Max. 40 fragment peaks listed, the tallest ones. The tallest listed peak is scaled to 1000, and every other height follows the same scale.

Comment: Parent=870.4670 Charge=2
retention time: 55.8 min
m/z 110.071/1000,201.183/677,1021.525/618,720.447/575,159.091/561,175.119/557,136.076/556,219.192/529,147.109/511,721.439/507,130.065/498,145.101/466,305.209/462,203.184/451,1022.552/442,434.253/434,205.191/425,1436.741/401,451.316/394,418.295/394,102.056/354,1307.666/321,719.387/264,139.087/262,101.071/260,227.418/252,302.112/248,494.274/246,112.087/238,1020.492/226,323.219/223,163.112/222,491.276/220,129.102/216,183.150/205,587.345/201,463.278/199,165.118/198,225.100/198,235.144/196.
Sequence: (itraq8)-EGLDWDLIYVGR
Confidence in the match: very high
Formula: C73[13C]7H122N19[15N]O23
Calculated monoisotopic mass: 1738.9197 Da
Explained intensity: 29%
Bonds covered: 6 of 11
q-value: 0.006
Peaks accounted for:
y(6): 720.447
imm W: 159.091
y(1): 175.119
imm Y: 136.076
b(1): 434.253
imm E: 102.056
b(4): 719.387
y(4): 494.274
imm R-NH3: 112.087
b(6): 1020.492
b(2): 491.276
a(2): 463.278

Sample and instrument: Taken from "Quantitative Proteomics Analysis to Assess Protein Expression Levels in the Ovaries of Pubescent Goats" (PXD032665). The biological source of the sample is Capra hircus. Recorded for this sample: strain: Anhui white goat; material: ovary; itraq mix: prepubertal and pubertal ovaries. enzyme=trypsin. Analysis was carried out on Q Exactive HF.